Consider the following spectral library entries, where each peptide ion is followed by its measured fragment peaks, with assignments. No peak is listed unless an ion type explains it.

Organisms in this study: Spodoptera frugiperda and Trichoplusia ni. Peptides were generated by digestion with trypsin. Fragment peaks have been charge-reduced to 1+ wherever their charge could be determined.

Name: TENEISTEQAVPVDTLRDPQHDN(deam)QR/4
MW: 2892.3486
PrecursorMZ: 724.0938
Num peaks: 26
110.07 6 immonium H
143.12 3 AV-CO internal
169.13 7 VP-CO internal
171.11 7 AV internal
175.12 10 y1
197.13 4 VP internal
201.12 3 IS internal
203.10 14 a2
215.14 4 TL internal
216.10 3 EN-CO internal
226.08 4 EN-H2O internal
231.10 11 b2
244.09 10 EN internal
303.18 33 y2
418.20 5 y3
474.18 7 b4
587.26 4 b5
895.40 16 y7
895.94 5 y15++
1380.66 11 y11
1495.69 8 y12
1674.79 6 y14-NH3
1691.81 100 y14
1861.92 13 y16
1971.95 5 y17-H2O
2307.12 3 y20
Confidence: 0.99

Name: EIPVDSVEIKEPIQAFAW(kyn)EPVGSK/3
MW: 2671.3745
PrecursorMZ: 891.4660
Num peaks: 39
120.08 29 immonium F
129.10 39 y1-H2O
130.09 9 y1-NH3
147.11 17 y1
159.09 8 immonium W
169.13 100 PV-CO internal
183.15 19 IP-CO internal
187.11 9 y4-NH3++
197.13 54 PV internal
211.14 12 IP internal
215.14 78 a2
229.12 10 VE internal
242.19 9 IK internal
243.13 17 b2
291.17 28 y3
312.16 65 PVD internal
339.20 11 PIQ internal
355.20 8 KEP internal
383.19 12 EPVG internal
399.19 19 PVDS internal
431.18 18 DSVE internal
470.26 9 y5-NH3
487.29 61 y5
498.26 12 PVDSV internal
500.27 9 EIKE internal
598.32 16 y6-H2O
616.33 14 y6
627.30 30 PVDSVE internal
740.38 16 b7
806.40 24 y7
877.44 38 y8
1024.51 39 y9
1095.55 40 y10
1223.61 16 y11
1433.74 66 y13
1562.79 18 y14
1690.89 22 y15
1803.96 8 y16
2234.13 14 y20
Confidence: 0.90